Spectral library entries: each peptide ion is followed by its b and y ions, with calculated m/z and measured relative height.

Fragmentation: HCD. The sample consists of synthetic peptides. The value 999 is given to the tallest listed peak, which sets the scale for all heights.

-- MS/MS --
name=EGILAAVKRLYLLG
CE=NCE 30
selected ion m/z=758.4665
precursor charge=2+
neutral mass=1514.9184
187.071 (350) (b2)
189.123 (160) (y2)
300.155 (999) (b3)
302.207 (70) (y3)
413.239 (170) (b4)
484.277 (170) (b5)
516.832 (80) (y9++)
526.335 (50) (b10++)
552.350 (240) (y10++)
555.314 (200) (b6)
578.355 (40) (y5)
607.866 (150) (b11++)
608.892 (599) (y11++)
654.382 (80) (b7)
664.408 (350) (b12++)
665.434 (120) (y12++)
693.945 (220) (y13++)
720.951 (340) (b13++)
734.456 (300) (y6)
862.551 (490) (y7)
938.578 (60) (b9)
961.619 (509) (y8)
1032.656 (859) (y9)
1051.662 (80) (b10)
1103.693 (999) (y10)
1214.726 (100) (b11)
1216.778 (360) (y11)
1327.810 (90) (b12)

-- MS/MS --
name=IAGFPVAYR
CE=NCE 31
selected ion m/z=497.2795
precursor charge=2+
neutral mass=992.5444
175.119 (40) (y1)
185.128 (280) (b2)
242.150 (310) (b3)
303.174 (160) (y5++)
338.182 (10) (y2)
376.708 (20) (y6++)
389.218 (30) (b4)
409.219 (40) (y3)
508.288 (40) (y4)
605.341 (999) (y5)
752.409 (40) (y6)
809.430 (579) (y7)
880.468 (290) (y8)

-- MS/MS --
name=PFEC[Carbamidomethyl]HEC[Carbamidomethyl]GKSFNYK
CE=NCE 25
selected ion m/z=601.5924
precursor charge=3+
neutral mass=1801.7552
147.113 (100) (y1)
245.128 (200) (b2)
286.147 (10) (y4++)
310.176 (80) (y2)
336.134 (30) (b5++)
374.171 (90) (b3)
400.655 (110) (b6++)
422.222 (20) (y7++)
424.219 (20) (y3)
480.671 (70) (b7++)
502.237 (110) (y8++)
509.181 (20) (b8++)
534.202 (20) (b4)
566.758 (120) (y9++)
573.229 (90) (b9++)
616.745 (20) (b10++)
635.288 (140) (y10++)
658.320 (110) (y5)
671.261 (50) (b5)
690.279 (20) (b11++)
715.303 (280) (y11++)
747.300 (60) (b12++)
779.824 (899) (y12++)
786.414 (20) (y6)
800.303 (40) (b6)
828.832 (110) (b13++)
843.436 (70) (y7)
853.359 (999) (y13++)
960.334 (10) (b7)
1003.467 (70) (y8)
1132.509 (30) (y9)

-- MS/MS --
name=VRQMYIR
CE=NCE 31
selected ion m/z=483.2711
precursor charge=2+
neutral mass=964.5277
175.119 (999) (y1)
256.177 (180) (b2)
258.142 (10) (b4++)
288.203 (90) (y2)
339.673 (40) (b5++)
384.235 (70) (b3)
433.737 (110) (y6++)
451.266 (190) (y3)
515.276 (270) (b4)
582.307 (260) (y4)
678.339 (629) (b5)
710.365 (789) (y5)
791.423 (470) (b6)

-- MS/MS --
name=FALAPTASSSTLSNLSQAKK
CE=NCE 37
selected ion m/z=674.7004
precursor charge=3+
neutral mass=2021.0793
147.113 (60) (y1)
219.113 (999) (b2)
275.208 (100) (y2)
332.197 (430) (b3)
346.245 (100) (y3)
403.234 (50) (b4)
438.251 (10) (y8++)
474.303 (60) (y4)
561.336 (210) (y5)
588.833 (20) (y11++)
632.349 (10) (y12++)
674.420 (80) (y6)
675.865 (50) (y13++)
711.383 (60) (y14++)
761.907 (60) (y15++)
788.462 (100) (y7)
810.434 (180) (y16++)
845.952 (30) (y17++)
875.495 (300) (y8)
988.579 (120) (y9)
1089.626 (100) (y10)
1176.658 (110) (y11)
1263.690 (110) (y12)
1350.722 (120) (y13)
1421.759 (80) (y14)
1522.807 (40) (y15)